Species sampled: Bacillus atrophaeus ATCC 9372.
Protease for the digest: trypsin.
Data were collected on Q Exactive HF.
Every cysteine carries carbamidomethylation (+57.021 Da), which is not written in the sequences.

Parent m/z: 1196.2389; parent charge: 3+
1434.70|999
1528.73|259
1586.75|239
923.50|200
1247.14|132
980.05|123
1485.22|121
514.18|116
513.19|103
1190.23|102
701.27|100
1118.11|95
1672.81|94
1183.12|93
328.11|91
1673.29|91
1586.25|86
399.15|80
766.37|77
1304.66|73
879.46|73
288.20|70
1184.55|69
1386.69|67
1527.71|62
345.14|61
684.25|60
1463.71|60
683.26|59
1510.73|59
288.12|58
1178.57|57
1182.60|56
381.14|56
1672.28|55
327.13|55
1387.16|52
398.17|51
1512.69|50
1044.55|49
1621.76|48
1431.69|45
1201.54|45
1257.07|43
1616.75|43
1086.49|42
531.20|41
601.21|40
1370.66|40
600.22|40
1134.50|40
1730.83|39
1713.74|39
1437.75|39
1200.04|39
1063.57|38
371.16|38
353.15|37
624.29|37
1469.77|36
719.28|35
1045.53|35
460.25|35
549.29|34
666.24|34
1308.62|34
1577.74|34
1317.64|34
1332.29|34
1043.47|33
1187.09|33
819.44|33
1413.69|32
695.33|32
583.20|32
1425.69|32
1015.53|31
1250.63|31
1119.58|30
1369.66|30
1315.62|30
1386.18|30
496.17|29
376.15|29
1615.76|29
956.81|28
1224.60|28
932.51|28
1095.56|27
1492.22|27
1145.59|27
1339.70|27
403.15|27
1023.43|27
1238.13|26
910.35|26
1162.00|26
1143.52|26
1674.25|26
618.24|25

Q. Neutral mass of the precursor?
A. Mass (neutral) 3585.695 Da, computed as (m/z − 1.00728) × 3.

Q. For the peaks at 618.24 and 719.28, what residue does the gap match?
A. The match is threonine (T): gap 101.04, residue mass 101.05.

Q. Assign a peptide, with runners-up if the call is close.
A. QDTADSTPYDEEFEIGYRPNLNVISALMEIR
Estimated probability: 99%
Other contenders: nothing close

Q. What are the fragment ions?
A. y24++ (1434.70) | y26++ (1528.73) | y27++ 13C (1586.75) | y16++ (923.50) | y21++ (1247.14) | y17++ (980.05) | y25++ (1485.22) | b5-NH3 (514.18) | b5-H2O (513.19) | prec-H2O+++ (1190.23) | b7-H2O (701.27) | y19++ (1118.11) | b3-NH3 (328.11) | y27++ (1586.25) | b4-NH3 (399.15) | y22++ (1304.66) | y2 (288.20) | b3 (345.14) | int. DTA (288.12) | y20++ (1182.60) | y29++ (1672.28) | b3-H2O (327.13) | b4-H2O (398.17) | y18++ (1044.55) | y28++ (1621.76) | b5 (531.20) | b6-NH3 (601.21) | b6-H2O (600.22) | b7 (719.28) | y27-NH3++ (1577.74) | y7 (819.44) | y24-H2O++ (1425.69) | y23++ (1386.18) | int. PYD (376.15) | y8 (932.51) | int. DTAD (403.15) | y21-H2O++ (1238.13) | b6 (618.24)

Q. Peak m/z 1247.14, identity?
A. For m/z 1247.14, the assignment is y21++: the last 21 residues (EEFEIGYRPNLNVISALMEIR), charge 2+.